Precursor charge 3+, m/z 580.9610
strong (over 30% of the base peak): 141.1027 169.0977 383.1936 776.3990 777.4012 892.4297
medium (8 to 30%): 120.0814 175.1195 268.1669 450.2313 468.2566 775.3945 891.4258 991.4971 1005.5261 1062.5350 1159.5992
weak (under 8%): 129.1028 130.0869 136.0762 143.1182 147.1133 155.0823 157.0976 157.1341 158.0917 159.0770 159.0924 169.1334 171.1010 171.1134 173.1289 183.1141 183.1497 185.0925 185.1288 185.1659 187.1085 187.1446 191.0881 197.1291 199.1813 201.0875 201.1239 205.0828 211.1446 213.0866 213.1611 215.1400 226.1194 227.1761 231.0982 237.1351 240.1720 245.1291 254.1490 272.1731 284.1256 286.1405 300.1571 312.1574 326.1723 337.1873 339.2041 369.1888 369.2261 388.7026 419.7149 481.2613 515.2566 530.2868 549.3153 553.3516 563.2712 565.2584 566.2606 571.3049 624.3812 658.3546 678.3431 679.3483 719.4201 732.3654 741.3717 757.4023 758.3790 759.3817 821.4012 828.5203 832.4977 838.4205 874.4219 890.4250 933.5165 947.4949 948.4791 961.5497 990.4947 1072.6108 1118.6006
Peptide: RHQAEQAALIAEAFDA (prob. 85%); or another sequence or form (prob. 15%)
Modifications: none; Calculated monoisotopic mass: 1739.8591 Da; Mass error: +1.2 ppm; Source protein: Multifunctional 2-oxoglutarate metabolism enzyme (kgd, A0ABY3YYC2); Residues: 1266-1281; Measured neutral mass: 1739.861 Da; Order taken from the database: R1-Q6, A11-F14, D15-A16
Fragment ions: y2 205.0828, y10 991.4971, b7 821.4012, b8 892.4297, b9 1005.5261, b10 1118.6006, b6-H2O 732.3654, b8-H2O 874.4219, imm(F) 120.0814

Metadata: Species: Streptomyces rimosus subsp. rimosus. The digest was prepared with trypsin. The experiment used Q Exactive HF as its mass spectrometer. Peaks come from MaxQuant's processed lists, in which most multiply charged fragments are given as 1+.